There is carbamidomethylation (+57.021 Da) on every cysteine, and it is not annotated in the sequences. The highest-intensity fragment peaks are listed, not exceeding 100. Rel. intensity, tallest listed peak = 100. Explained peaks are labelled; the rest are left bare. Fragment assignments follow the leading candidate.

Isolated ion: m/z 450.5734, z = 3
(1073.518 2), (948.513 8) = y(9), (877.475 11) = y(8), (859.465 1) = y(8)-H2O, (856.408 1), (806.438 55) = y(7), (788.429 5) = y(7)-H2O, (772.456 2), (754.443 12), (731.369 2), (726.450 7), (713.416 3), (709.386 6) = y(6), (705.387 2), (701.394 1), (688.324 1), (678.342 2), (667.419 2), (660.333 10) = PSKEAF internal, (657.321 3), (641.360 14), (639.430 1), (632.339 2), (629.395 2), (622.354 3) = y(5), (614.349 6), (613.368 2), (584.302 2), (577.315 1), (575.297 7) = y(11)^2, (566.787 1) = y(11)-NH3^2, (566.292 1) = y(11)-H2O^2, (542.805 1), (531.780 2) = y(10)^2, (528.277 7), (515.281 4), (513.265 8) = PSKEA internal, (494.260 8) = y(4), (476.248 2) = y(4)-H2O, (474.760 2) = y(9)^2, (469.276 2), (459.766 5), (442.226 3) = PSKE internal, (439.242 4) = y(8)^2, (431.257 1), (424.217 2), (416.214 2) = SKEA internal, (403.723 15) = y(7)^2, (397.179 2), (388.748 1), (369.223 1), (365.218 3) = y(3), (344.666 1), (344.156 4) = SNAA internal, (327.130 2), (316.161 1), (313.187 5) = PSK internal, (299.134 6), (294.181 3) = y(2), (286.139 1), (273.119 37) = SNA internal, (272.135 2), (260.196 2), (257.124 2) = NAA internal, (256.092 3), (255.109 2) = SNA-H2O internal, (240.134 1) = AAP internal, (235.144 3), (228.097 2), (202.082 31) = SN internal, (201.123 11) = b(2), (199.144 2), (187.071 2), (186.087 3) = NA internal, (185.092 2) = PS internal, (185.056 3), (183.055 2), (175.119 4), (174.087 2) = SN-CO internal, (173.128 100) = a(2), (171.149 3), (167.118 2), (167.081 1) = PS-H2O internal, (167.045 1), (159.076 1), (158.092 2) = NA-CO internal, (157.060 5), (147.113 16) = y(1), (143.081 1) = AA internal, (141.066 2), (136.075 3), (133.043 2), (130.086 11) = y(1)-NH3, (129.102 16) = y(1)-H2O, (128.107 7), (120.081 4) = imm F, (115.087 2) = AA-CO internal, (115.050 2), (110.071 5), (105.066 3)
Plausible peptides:
1) SISNAAPSKEAFK [0.99]
Mods: none; Chemical formula: C59H96N16O20; Theoretical neutral mass: 1348.6987 Da; Precursor error: -0.2 ppm; Intensity explained: 71%; Backbone bonds with an ion: 11 of 12; Protein: Caveolae-associated protein 4 (CAVIN4, Q5BKX8); Neutral mass: 1348.698 Da; Residues whose order the peaks leave open: S1-I2

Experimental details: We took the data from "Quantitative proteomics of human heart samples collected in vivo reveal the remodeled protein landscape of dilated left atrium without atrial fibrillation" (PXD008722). This one is from Homo sapiens. The sample: material: right atrium biopsy; clinical group: mitral valve regurgitation; fraction: 3. Proteolytic enzyme: trypsin. Tandem mass spectra were obtained on Q Exactive by means of HCD fragmentation.